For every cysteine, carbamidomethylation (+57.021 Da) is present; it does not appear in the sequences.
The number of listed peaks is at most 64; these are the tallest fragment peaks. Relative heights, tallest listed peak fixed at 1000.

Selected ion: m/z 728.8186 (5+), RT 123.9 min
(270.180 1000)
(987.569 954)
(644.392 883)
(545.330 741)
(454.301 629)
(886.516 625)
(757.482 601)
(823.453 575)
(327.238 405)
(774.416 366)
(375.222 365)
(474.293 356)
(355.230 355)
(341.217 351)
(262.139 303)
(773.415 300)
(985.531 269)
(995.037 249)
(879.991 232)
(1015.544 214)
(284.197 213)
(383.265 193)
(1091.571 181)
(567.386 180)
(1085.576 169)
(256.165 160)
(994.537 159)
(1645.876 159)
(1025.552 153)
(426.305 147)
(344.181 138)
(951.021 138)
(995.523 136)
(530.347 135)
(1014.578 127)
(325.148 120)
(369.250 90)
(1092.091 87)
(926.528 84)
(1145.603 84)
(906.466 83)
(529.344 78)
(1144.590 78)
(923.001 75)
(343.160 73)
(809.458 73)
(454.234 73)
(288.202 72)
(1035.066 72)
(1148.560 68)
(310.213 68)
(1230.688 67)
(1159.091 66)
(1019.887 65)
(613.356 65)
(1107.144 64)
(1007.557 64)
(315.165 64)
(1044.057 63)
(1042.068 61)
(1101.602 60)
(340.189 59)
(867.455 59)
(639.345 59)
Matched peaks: 262.139 (y2 +DK); 375.222 (y3 +L); 474.293 (y4 +V); 545.330 (y5 +A); 644.392 (y6 +V); 757.482 (y7 +L); 886.516 (y8 +E); 987.569 (y9 +T); 1230.688 (y12 +GSV); 355.230 (b4); 454.301 (b5 +V); 567.386 (b6 +I); 327.238 (a4); 426.305 (a5); 270.180 (GLV internal); 284.197 (IGL internal); 310.213 (VIP internal); 343.160 (PTGS internal); 344.181 (TEL internal); 383.265 (IGLV internal); 639.345 (PELNGK internal)
Matches:
- AIGLVIPELNGKLDGAAQRVPVPTGSVTELVAVLDK (high, 90%)
Elemental formula: C163H279N43O50
Calculated mass: 3639.0611 Da
Cleavages seen: 12 of 35
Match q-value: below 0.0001
Source protein: Glyceraldehyde-3-phosphate dehydrogenase (gapC, Q8DVV3)
Location: 218-253
Taxon: Streptococcus mutans
Neutral mass: 3639.057 Da
Probably mixed in: VGVIVSSGIGGLQELEDQIIR/3 at m/z 728.07, with 256.165 (b3); 288.202 (y2); 369.250 (b4); 529.344 (y4); 773.415 (y6); 926.528 (b11); 1015.544 (y8)

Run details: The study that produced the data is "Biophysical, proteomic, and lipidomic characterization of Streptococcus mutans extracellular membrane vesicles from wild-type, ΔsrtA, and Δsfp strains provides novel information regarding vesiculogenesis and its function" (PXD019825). organism=Streptococcus mutans serotype C. Conditions of this sample: material: cytoplasmic membrane; medium: Terleckyj defined medium; genotype: srtA deletion. The sample was digested using trypsin. Recorded on Q Exactive HF.